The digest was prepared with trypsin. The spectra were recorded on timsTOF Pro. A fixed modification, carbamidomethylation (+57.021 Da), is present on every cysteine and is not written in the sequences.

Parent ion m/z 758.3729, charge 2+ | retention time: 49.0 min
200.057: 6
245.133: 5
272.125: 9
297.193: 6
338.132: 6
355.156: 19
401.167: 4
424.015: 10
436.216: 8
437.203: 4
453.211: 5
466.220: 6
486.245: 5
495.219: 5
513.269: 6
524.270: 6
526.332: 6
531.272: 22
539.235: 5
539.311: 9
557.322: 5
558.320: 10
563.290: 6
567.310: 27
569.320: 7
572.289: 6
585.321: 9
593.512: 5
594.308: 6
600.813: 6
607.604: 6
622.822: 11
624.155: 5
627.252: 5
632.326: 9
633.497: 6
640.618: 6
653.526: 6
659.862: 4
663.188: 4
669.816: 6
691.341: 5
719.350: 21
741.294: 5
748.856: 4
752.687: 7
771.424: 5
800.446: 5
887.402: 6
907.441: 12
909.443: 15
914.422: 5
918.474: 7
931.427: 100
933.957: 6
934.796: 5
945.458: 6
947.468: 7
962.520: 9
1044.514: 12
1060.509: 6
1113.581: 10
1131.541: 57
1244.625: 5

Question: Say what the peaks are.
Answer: 531.272 [y5] | 632.326 [y6 +T] | 719.350 [y7 +S] | 931.427 [y9 +PD] | 466.220 [y9²⁺] | 1044.514 [y10 +L] | 1131.541 [y11 +S] | 1244.625 [y12 +I] | 622.822 [y12²⁺] | 272.125 [b3 +GDV] | 585.321 [b6 +ISL] | 513.269 [y5-H2O] | 914.422 [y9-NH3] | 567.310 [b6-H2O] | 557.322 [a6] | 401.167 [internal PDST]

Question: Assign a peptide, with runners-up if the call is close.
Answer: GDVISLPDSTPEGTK
Probability correct: 0.99

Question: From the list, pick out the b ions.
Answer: b3 and b6.